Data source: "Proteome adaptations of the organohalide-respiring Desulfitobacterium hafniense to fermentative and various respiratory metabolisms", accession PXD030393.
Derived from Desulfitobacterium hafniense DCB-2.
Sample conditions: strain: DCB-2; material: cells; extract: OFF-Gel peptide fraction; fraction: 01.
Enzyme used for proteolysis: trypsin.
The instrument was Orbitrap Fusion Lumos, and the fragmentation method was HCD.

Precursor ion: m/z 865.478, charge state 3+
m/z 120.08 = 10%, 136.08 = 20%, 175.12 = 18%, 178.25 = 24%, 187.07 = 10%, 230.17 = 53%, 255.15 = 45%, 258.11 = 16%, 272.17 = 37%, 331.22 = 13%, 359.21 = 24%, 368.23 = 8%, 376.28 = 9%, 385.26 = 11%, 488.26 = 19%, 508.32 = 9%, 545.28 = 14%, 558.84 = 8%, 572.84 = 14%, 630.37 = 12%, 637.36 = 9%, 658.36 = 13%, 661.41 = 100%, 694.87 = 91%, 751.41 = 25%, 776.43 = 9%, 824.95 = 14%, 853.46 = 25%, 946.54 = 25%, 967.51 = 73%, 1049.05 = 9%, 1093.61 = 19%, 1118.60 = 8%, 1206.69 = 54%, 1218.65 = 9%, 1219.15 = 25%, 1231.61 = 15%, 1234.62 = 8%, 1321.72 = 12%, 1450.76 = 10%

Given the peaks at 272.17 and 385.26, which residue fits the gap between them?
The residue mass of leucine or isoleucine (L/I) is 113.08, which matches the gap of 113.09.

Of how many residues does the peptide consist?
18 residues long.

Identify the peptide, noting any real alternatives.
(tmt)-EEGLK(tmt)EEDLFGLDYLLPR (prob. 0.99)

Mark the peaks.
{"120.08": "imm(F)", "136.08": "imm(Y)", "175.12": "y1+", "187.07": "internal-EG", "230.17": "cleaved tag", "255.15": "y2-NH3+", "272.17": "y2+", "331.22": "a1+", "359.21": "b1+", "368.23": "y3-NH3+", "385.26": "y3+", "488.26": "b2+", "508.32": "b5++", "545.28": "b3+", "572.84": "b6++", "630.37": "a4+", "637.36": "b7++", "658.36": "b4+", "661.41": "y5+", "694.87": "b8++", "751.41": "b9++", "776.43": "y6+", "824.95": "b10++", "853.46": "b11++", "946.54": "y8+", "967.51": "b13++", "1049.05": "b14++", "1093.61": "y9+", "1118.60": "y17++", "1206.69": "y10+", "1321.72": "y11+", "1450.76": "y12+"}

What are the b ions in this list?
b1, b2, b3, b4, b5, b6, b7, b8, b9, b10, b11, b13 and b14.

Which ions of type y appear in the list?
y1, y2, y3, y5, y6, y8, y9, y10, y11, y12 and y17.

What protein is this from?
ATPase associated with various cellular activities AAA_5 (Dhaf_4082, B8FT75), residues 97 to 114.